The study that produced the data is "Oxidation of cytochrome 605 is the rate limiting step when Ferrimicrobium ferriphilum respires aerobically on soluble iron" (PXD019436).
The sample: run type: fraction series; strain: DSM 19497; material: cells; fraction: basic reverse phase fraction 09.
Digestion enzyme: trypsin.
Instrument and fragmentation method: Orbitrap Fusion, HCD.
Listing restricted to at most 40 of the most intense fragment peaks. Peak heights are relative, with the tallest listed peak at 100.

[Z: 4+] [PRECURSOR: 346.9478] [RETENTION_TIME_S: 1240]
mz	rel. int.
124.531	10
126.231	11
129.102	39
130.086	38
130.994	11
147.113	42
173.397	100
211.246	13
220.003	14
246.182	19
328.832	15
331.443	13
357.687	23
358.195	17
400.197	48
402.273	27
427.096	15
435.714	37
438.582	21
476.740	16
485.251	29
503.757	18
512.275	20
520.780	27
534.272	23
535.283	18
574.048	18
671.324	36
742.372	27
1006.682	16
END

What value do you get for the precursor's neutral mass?
It is 1383.762 Da, since (m/z − 1.00728) × 4 gives that value.

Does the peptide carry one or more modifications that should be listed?
No, nothing to report.

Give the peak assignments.
y1 +K	147.113
y2 +V	246.182
y4 +GV	402.273
y11+++	438.582
b6	742.372
b7++ +Q	435.714
y1-H2O	129.102
y1-NH3	130.086
int(TRFE)	534.272

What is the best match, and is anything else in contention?
ATRFEHQLGVVK (high, 99%)

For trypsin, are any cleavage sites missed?
The sequence shows 1: after R3.